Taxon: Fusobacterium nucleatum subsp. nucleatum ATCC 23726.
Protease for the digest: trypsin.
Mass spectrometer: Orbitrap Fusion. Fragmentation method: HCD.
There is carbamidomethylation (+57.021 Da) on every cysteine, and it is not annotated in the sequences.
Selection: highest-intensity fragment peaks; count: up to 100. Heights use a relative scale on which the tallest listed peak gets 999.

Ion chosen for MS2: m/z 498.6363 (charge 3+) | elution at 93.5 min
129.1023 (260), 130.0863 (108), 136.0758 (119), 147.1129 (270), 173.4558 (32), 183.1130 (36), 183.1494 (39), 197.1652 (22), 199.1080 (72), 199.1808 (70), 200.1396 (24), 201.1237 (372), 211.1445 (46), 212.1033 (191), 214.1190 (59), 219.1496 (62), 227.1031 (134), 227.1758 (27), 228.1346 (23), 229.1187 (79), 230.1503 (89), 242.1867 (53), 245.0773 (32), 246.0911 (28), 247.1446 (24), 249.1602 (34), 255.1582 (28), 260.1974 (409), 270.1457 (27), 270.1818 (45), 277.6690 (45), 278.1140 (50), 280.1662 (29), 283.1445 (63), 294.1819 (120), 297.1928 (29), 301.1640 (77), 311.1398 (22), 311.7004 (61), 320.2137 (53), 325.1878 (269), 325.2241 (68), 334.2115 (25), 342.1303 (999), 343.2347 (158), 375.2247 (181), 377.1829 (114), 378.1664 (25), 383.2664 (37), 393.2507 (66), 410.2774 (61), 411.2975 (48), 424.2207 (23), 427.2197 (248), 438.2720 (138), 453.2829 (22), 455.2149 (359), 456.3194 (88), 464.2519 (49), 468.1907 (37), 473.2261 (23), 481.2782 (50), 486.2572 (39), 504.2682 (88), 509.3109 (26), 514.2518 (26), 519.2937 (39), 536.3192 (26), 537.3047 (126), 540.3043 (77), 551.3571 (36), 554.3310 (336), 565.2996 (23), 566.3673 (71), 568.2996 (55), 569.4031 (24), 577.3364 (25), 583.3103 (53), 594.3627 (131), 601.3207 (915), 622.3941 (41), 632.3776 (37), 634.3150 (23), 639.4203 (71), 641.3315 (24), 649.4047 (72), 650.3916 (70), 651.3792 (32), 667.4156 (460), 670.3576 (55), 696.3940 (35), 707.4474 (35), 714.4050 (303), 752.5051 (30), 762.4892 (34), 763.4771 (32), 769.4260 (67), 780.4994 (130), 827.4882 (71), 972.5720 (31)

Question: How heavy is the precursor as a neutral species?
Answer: Applying (m/z − 1.00728) × 3 yields 1492.887 Da.

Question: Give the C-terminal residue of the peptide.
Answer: The residue is lysine (K).

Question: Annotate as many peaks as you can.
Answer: y1 +K 147.1129, y2 +I 260.1974, y3 +D 375.2247, y4 +E 504.2682, y5 +P 601.3207, y5++ 301.1640, y6 +L 714.4050, y7 +L 827.4882, b2 +TK 230.1503, b3 +L 343.2347, b5 +PN 554.3310, b5++ 277.6690, b6 +I 667.4156, b6++ 334.2115, b7 +L 780.4994, y1-H2O 129.1023, y1-NH3 130.0863, y2-H2O 242.1867, y4-H2O 486.2572, y5-H2O 583.3103, y6-H2O 696.3940, y9-NH3++ 519.2937, b3-H2O 325.2241, b5-H2O 536.3192, b5-NH3 537.3047, b6-H2O 649.4047, b6-NH3 650.3916, b7-H2O 762.4892, b7-NH3 763.4771, a6 639.4203, a7 752.5051, internal LP-CO 183.1494, internal PE-CO 199.1080, internal IL-CO 199.1808, internal NI-CO 200.1396, internal DI-CO 201.1237, internal LP 211.1445, internal PN 212.1033, internal PE 227.1031, internal IL 227.1758, internal NI 228.1346, internal DI 229.1187, internal ED 245.0773, internal LPN 325.1878, internal PED 342.1303, internal LPNI 438.2720, internal KLPN 453.2829, internal LPED 455.2149, internal PNILL 551.3571

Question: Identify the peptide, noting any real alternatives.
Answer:
1. TKLPNILLPEDIK | 99%

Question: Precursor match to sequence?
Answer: By calculation the m/z is 498.6361, which means an error of +0.4 ppm.

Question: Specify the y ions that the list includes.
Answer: y1, y2, y3, y4, y5, y6 and y7.